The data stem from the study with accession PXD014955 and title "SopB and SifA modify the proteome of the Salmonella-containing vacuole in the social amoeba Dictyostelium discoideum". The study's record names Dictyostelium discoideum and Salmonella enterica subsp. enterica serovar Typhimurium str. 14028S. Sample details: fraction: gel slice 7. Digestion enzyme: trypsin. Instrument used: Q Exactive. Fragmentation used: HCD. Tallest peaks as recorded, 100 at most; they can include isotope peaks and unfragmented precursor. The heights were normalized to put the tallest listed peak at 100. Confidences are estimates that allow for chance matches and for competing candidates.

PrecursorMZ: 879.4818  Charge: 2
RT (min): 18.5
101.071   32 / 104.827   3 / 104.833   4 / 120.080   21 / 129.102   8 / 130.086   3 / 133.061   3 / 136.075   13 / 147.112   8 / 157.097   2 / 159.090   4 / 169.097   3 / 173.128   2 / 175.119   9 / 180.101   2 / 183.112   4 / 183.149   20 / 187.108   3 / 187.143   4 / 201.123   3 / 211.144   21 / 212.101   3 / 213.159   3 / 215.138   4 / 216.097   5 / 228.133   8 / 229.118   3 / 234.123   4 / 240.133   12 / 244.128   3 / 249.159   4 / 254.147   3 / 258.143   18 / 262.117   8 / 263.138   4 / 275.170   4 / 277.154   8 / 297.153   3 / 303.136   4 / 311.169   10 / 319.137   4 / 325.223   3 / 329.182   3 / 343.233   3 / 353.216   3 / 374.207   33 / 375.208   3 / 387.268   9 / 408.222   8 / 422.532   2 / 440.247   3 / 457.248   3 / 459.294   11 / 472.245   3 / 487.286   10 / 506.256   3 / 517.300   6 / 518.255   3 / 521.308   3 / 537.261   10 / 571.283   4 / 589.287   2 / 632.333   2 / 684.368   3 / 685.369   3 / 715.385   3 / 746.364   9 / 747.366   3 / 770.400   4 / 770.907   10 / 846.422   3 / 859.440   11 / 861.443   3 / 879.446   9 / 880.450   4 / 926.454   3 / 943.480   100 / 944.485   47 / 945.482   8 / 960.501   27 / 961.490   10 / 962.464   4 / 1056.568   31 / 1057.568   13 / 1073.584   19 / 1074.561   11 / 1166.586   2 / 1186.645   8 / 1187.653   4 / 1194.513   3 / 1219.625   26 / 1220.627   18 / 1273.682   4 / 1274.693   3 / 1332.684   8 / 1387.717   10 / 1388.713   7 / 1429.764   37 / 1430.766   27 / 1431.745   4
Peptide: VGTLNSLITLNDELQK
Confidence in the match: 0.99
PTMs: none; Formula: C76H132N20O27; Bond coverage: 13 of 15; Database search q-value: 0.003; Protein match: V-type proton ATPase subunit C (vatC, P54648); Neutral mass: 1756.949 Da; Stretches of unproven order: V1-G2, E13-L14
Marked peaks: 101.07 (imm(Q)); 129.10 (a2+); 130.09 (y1-NH3+); 147.11 (y1+); 157.10 (b2+); 240.13 (b3-H2O+); 258.14 (b3+); 275.17 (y2+); 311.17 (int. TLN-H2O); 329.18 (int. TLN); 353.22 (b4-H2O+); 472.25 (y8-NH3++); 517.30 (y4+); 632.33 (y5+); 746.36 (y6+); 747.37 (y6+ isotope); 859.44 (y7+); 943.48 (y8-NH3+); 944.49 (y8-NH3+ isotope); 945.48 (y8-NH3+ 2nd isotope); 960.50 (y8+); 1056.57 (y9-NH3+); 1057.57 (y9-NH3+ isotope); 1073.58 (y9+); 1186.65 (y10+); 1187.65 (y10+ isotope); 1273.68 (y11+); 1274.69 (y11+ isotope); 1387.72 (y12+); 1388.71 (y12+ isotope)